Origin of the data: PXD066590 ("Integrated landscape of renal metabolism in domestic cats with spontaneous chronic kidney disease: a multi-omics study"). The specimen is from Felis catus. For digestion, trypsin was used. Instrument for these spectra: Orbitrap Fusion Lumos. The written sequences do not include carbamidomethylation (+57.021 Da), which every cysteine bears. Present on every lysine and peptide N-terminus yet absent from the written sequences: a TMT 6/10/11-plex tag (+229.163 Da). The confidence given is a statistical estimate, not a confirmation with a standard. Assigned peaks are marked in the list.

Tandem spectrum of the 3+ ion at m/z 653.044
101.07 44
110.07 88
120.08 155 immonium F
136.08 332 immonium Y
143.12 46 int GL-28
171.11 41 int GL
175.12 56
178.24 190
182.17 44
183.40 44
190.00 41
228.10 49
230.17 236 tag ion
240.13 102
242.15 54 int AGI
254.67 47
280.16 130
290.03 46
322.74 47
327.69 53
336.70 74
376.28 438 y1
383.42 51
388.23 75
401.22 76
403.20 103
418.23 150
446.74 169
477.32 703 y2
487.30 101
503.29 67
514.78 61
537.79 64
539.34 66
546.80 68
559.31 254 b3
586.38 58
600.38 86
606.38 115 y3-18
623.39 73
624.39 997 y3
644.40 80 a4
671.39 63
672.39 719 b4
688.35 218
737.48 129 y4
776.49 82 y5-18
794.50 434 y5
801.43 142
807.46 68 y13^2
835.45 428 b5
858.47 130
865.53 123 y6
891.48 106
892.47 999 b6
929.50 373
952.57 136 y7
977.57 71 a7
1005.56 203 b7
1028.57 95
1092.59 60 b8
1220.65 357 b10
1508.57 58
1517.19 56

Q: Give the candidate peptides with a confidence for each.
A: NNTLYGLSAGIFTK [confident]

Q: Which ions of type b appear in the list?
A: b3, b4, b5, b6, b7, b8 and b10.

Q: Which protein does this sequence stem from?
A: Aldehyde dehydrogenase domain-containing protein (ALDH1A1, A0ABI7Y9T4), residues 422 to 435.

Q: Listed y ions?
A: y1, y2, y3, y4, y5, y6, y7 and y13.